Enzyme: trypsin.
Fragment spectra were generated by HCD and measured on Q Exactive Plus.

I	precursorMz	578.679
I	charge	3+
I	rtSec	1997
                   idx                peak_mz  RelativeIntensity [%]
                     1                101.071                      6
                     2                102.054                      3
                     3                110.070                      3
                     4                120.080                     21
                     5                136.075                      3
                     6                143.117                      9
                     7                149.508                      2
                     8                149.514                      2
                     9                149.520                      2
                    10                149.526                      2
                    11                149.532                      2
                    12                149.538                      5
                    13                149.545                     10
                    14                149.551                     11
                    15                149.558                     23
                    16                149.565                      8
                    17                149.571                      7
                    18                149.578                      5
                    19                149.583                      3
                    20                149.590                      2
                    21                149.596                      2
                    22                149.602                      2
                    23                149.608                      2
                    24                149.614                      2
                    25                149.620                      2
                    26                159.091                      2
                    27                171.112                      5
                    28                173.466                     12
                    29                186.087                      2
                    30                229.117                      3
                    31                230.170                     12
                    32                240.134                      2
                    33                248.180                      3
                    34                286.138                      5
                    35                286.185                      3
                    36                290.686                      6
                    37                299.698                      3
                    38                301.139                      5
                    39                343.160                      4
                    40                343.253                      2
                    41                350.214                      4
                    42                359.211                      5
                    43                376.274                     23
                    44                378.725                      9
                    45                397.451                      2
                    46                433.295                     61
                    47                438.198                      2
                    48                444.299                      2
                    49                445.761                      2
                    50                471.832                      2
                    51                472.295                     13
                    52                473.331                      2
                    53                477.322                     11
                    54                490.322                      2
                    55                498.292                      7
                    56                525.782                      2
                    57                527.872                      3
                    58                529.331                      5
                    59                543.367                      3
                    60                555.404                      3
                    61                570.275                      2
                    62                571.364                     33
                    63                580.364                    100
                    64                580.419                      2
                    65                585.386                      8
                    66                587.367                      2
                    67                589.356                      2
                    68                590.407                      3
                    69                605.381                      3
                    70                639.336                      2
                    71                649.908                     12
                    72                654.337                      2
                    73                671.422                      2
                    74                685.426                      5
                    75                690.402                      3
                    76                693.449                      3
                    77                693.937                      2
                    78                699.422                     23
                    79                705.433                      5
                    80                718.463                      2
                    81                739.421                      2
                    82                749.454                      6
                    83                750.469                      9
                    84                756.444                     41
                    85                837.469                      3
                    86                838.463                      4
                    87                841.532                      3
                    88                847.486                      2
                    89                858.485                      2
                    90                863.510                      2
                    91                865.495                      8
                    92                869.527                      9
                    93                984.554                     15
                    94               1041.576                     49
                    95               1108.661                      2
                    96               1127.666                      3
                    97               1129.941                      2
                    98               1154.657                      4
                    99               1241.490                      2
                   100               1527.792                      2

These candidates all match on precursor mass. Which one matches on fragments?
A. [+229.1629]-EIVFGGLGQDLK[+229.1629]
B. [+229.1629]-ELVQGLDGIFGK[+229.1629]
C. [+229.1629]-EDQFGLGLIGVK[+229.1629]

It is B, [+229.1629]-ELVQGLDGIFGK[+229.1629]. The number of matched b and y ions is 4 for A, 16 for B and 2 for C.

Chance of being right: 99%
Labelled peaks: y1+ (376.274) | y2+ (433.295) | y3+ (580.364) | y3++ (290.686) | y4+ (693.449) | y5+ (750.469) | y6+ (865.495) | b1+ (359.211) | b2+ (472.295) | b3+ (571.364) | b4+ (699.422) | b5+ (756.444) | b6+ (869.527) | b7+ (984.554) | b8+ (1041.576) | b9+ (1154.657) | y6-H2O+ (847.486) | b5-NH3+ (739.421) | a2+ (444.299) | a3+ (543.367) | a4+ (671.422) | a6+ (841.532) | internal GL-CO (143.117) | internal GL (171.112) | internal QG (186.087) | internal LD (229.117) | internal GLD (286.138) | internal GLDG (343.160) | imm Q (101.071) | imm E (102.054) | imm F (120.080) | whole tag (230.170)